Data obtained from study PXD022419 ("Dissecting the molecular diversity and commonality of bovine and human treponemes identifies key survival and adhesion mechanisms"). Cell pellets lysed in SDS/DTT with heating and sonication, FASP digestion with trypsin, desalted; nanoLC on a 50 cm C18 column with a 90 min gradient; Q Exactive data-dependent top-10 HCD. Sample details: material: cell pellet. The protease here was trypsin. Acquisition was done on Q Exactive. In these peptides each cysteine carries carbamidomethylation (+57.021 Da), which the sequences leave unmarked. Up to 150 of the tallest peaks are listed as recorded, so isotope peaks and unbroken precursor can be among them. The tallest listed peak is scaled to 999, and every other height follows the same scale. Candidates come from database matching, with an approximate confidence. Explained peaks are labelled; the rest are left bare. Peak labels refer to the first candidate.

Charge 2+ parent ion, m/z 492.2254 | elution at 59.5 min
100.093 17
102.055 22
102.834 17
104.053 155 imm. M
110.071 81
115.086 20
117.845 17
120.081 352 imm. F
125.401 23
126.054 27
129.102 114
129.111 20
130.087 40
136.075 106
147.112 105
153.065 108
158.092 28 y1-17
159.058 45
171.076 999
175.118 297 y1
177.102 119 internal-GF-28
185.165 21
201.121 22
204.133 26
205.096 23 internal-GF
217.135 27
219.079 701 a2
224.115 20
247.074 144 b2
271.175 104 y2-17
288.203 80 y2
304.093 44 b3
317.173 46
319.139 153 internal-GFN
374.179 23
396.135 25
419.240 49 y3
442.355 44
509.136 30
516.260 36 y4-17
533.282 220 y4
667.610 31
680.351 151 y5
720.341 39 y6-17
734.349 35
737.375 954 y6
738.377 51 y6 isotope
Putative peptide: DMGFNMLR, 99%
Formula: C41H66N12O12S2 | Matched intensity: 64% | Residues the ladder does not order: D1-M2